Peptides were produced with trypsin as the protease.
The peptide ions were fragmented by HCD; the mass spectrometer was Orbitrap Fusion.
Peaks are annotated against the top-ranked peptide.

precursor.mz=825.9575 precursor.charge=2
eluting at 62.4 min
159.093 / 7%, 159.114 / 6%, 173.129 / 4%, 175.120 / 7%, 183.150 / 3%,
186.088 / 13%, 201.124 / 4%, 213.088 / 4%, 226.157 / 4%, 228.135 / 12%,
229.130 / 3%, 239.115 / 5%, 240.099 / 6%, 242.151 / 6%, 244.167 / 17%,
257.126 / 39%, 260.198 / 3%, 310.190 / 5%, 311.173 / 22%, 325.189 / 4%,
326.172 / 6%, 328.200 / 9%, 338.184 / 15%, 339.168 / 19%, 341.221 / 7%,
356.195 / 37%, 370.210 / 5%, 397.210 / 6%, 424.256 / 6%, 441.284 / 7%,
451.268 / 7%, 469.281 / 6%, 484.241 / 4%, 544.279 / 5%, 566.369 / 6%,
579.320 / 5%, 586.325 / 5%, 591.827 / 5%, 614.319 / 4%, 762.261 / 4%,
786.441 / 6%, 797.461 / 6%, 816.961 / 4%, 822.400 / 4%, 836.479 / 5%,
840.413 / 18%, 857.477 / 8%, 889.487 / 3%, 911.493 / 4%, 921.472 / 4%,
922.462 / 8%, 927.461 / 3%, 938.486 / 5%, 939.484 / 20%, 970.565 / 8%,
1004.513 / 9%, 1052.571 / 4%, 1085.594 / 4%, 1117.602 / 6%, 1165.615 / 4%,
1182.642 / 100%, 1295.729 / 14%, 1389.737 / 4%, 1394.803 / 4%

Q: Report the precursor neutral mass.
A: M = (m/z − 1.00728) × 2 = 1649.900 Da.

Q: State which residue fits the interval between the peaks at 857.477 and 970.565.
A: They sit 113.088 apart, and that matches leucine or isoleucine (L/I) (residue mass 113.084).

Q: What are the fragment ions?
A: y_2+ +PK at 244.167 | y_5+ +NEV at 586.325 | y_7+ +SL at 786.441 | y_8+ +A at 857.477 | y_9+ +I at 970.565 | y_10+ +D at 1085.594 | y_11+ +P at 1182.642 | y_11++ at 591.827 | y_12+ +I at 1295.729 | y_13+ +V at 1394.803 | b_2+ +QG at 186.088 | b_3+ +A at 257.126 | b_4+ +V at 356.195 | b_5+ +I at 469.281 | y_2-H2O+ at 226.157 | y_11-NH3+ at 1165.615 | b_3-H2O+ at 239.115 | b_3-NH3+ at 240.099 | b_4-H2O+ at 338.184 | b_4-NH3+ at 339.168 | b_5-H2O+ at 451.268 | b_14-H2O+ at 1389.737 | a_3+ at 229.130 | a_4+ at 328.200 | a_5+ at 441.284 | prec-H2O++ at 816.961 | SL-CO internal at 173.129 | SL internal at 201.124 | PD internal at 213.088 | LN internal at 228.135 | IPD internal at 326.172 | GAVI internal at 341.221 | PDIA internal at 397.210 | PDIAS internal at 484.241

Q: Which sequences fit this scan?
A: QGAVIPDIASLNEVPK, 0.99

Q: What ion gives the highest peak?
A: m/z 1182.642 = y_11+; the last 11 residues (PDIASLNEVPK), charge 1+.

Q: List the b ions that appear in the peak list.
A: b2, b3, b4 and b5.